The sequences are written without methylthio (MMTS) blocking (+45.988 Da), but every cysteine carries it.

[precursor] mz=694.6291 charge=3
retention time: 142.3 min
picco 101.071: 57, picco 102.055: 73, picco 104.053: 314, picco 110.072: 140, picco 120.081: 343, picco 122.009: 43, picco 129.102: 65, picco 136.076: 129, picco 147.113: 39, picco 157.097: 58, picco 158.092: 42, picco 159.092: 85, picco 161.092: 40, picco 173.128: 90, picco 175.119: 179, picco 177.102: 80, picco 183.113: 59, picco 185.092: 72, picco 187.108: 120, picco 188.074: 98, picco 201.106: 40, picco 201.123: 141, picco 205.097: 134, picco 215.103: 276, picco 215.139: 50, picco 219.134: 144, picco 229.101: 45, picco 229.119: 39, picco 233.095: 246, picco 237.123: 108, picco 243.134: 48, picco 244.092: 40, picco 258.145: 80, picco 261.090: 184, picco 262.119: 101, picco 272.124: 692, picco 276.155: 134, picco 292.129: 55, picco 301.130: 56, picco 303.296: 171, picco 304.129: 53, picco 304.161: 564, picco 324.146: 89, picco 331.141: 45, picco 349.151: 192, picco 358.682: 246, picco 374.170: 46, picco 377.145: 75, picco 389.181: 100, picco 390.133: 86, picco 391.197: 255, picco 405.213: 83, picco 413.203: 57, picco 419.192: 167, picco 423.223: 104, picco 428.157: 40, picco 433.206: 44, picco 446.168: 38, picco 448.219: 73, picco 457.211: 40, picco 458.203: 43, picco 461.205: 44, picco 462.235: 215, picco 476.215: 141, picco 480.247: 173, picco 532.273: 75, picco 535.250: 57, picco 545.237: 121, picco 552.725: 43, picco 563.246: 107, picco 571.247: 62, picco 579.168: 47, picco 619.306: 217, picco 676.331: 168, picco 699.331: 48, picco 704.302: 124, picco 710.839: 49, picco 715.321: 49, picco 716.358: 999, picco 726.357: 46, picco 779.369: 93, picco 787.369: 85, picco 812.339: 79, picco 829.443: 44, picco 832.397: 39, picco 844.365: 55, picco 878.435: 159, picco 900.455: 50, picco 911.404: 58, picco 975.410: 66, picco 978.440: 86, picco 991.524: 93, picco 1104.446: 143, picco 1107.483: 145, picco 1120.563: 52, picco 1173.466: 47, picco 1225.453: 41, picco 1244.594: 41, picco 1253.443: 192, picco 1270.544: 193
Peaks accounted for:
  102.055 E immonium
  104.053 M immonium
  110.072 H immonium
  136.076 Y immonium
  157.097 internal PS-CO
  158.092 y1-NH3
  159.092 W immonium
  173.128 internal SI-CO
  175.119 y1
  183.113 internal SI-H2O
  185.092 internal PS
  201.123 internal SI
  229.119 internal EV
  233.095 a2
  261.090 b2
  301.130 internal HY
  304.161 y2
  324.146 internal WH
  358.682 y6^2+
  390.133 b3
  413.203 internal PSID
  419.192 y3
  532.273 y4
  545.237 y9-H2O^2+
  552.725 b8^2+
  579.168 internal HYEC
  619.306 y5
  699.331 y6-NH3
  704.302 y11^2+
  716.358 y6
  812.339 b6
  829.443 y7
  911.404 y14^2+
  975.410 b7
  978.440 y8
  1104.446 b8
  1107.483 y9
  1225.453 a9
  1253.443 b9
  1270.544 y10
Proposed peptides: {"MEEVWHYECIPSIDER": 0.99}
Modified residues: only the fixed ones; Molecular formula: C90H132N22O29S3; Theoretical neutral mass: 2080.8693 Da; Precursor mass error: -1.8 ppm; Share of listed intensity explained: 49%; Backbone bonds with an ion: 13 of 15; Organism: Mus musculus; Measured neutral mass: 2080.865 Da

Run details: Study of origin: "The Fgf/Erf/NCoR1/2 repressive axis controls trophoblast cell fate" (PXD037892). Material from Mus musculus was analysed. Sample details: strain: TSGFP trophoblast stem cell line; material: trophoblast stem cells; genotype: Tbl1x-3xFlag overexpression; treatment: PD0325901; dose: 3 µM; extract: anti-FLAG co-immunoprecipitation of nuclear extract, on-bead digest; method: Q Exactive HF. Digest: trypsin. For these spectra the fragmentation method was HCD.